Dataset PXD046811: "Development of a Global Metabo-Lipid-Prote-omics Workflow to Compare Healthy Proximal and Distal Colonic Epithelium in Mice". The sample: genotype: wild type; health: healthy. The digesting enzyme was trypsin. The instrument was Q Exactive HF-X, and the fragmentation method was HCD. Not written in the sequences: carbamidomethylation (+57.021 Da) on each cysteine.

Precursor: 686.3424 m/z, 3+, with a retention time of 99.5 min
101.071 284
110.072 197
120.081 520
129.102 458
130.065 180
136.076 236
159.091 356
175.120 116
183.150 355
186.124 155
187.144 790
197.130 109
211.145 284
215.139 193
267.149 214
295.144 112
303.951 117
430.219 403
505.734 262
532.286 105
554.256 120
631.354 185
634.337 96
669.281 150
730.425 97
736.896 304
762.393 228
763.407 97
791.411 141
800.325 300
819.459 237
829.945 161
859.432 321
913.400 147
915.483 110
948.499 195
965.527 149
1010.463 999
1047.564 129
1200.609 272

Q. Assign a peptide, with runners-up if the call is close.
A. GKITFSQWVPLMDESYR, 99%

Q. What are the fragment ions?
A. 101.071 = immonium Q, 120.081 = immonium F, 136.076 = immonium Y, 159.091 = immonium W, 175.120 = y1, 186.124 = b2, 505.734 = y8^2, 554.256 = y4, 669.281 = y5, 800.325 = y6, 913.400 = y7, 948.499 = b8, 1010.463 = y8, 1047.564 = b9

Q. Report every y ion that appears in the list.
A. y1, y4, y5, y6, y7 and y8.

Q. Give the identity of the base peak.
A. The peak at m/z 1010.463 is assigned to y8, which represents the last 8 residues (PLMDESYR), charge 1+.